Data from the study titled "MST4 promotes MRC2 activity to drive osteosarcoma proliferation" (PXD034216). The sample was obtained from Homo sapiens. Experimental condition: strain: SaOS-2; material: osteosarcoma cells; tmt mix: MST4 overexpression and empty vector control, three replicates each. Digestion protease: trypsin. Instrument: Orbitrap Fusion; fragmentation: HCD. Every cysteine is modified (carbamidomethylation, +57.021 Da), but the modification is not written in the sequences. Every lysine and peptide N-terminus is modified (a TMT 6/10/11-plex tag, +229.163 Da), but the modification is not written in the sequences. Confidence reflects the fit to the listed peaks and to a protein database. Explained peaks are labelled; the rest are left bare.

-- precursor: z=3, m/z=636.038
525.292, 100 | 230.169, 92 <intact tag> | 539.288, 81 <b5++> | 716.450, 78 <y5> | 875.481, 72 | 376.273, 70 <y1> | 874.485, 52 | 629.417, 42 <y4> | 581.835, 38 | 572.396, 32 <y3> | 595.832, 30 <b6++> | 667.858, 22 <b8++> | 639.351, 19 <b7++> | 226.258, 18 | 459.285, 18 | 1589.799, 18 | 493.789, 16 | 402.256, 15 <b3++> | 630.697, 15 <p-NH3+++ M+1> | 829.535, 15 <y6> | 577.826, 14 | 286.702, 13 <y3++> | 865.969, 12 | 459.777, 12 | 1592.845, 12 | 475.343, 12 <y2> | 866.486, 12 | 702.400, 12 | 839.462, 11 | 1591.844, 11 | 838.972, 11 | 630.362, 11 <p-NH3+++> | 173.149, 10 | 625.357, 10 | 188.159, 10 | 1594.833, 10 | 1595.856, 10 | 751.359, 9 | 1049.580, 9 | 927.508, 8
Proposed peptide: SKENCISGPVK (confidence 99%)
PTMs: only the fixed ones; Formula: C74[13C]12H147N18[15N]3O24S; Matched intensity: 51%; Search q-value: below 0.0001; Taxon: Homo sapiens; Residues the ladder does not order: S1-E3, N4-C5